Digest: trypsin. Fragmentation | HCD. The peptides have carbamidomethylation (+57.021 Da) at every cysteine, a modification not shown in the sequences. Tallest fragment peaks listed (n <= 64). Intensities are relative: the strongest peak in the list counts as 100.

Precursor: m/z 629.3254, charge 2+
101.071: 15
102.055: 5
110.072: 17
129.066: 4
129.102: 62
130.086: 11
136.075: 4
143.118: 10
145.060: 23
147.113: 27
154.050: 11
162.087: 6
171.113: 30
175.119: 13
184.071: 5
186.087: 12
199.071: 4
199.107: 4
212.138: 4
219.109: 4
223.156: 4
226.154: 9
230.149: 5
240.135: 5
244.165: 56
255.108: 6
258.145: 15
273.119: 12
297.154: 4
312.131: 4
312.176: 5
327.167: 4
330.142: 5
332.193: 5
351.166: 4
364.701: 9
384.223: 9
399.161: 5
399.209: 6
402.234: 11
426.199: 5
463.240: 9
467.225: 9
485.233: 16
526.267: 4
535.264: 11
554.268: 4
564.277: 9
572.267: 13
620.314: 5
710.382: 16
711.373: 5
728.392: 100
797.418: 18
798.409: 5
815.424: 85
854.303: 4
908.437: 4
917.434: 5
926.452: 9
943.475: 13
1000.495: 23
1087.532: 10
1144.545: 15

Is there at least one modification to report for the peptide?
No modification to report.

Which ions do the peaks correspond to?
147.113 y1+, 244.165 y2+, 402.234 y4+, 728.392 y7+, 364.701 y7++, 815.424 y8+, 943.475 y9+, 1000.495 y10+, 1087.532 y11+, 171.113 b2+, 258.145 b3+, 129.102 y1-H2O+, 130.086 y1-NH3+, 226.154 y2-H2O+, 384.223 y4-H2O+, 710.382 y7-H2O+, 711.373 y7-NH3+, 797.418 y8-H2O+, 399.209 y8-H2O++, 926.452 y9-NH3+, 463.240 y9-H2O++, 535.264 y11-H2O++, 240.135 b3-H2O+, 297.154 b4-H2O+, 426.199 b5-NH3+, 143.118 a2+, 230.149 a3+, 620.314 precursor-H2O++, 145.060 internal GS, 186.087 internal GQ, 199.107 internal PT, 255.108 internal SGQ-H2O, 273.119 internal SGQ, 327.167 internal PTQ, 330.142 internal GSGQ, 485.233 internal PTQGT, 101.071 immonium Q

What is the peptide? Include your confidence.
LGSGQSPTQGTPK
Conf.: 99%

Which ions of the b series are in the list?
b2 and b3.

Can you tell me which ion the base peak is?
For m/z 728.392, the assignment is y7+: the last 7 residues (PTQGTPK), charge 1+.

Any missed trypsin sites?
It has none.

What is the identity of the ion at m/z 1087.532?
m/z 1087.532 is identified as y11+, representing the last 11 residues (SGQSPTQGTPK), charge 1+.